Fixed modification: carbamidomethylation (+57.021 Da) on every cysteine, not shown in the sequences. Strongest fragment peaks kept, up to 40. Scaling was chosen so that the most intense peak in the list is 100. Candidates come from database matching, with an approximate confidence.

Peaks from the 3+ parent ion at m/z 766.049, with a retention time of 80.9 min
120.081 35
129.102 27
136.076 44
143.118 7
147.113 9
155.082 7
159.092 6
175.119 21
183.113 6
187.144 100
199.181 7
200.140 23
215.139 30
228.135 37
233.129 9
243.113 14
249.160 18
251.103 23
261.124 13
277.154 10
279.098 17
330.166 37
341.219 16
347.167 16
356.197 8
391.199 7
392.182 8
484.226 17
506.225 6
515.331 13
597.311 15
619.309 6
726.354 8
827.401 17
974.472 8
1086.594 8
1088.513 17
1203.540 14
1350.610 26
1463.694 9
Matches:
* TLDYINLIFDNFTELHGDR	99%
Modified residues: none
Chemical formula: C104H154N26O33
Share of listed intensity explained: 80%
From protein: Acetyl-coenzyme A carboxylase carboxyl transferase subunit alpha (accA, Q73Q55)
Residues: 59-77
Taxon: Treponema denticola
Neutral mass: 2295.125 Da
Fragment annotation:
187.144,a2
136.076,Imm-Y
228.135,int. IN
330.166,b3
120.081,Imm-F
215.139,b2
1350.610,y11
251.103,int. DY-CO
200.140,int. IN-CO
175.119,y1
249.160,int. YI-CO
279.098,int. DY
827.401,y7
484.226,y4
1088.513,y9
347.167,y3
341.219,int. INL
597.311,y5
1203.540,y10
277.154,int. YI
1463.694,y12
726.354,y6
974.472,y8
392.182,int. LDY
391.199,int. YIN
506.225,int. DYIN

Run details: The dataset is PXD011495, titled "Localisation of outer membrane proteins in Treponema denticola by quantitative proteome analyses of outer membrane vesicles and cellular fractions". The sample derives from Treponema denticola ATCC 35405. Sample conditions: strain: ATCC 35405. Digested with trypsin. Mass spectrometer Q Exactive, fragmentation HCD.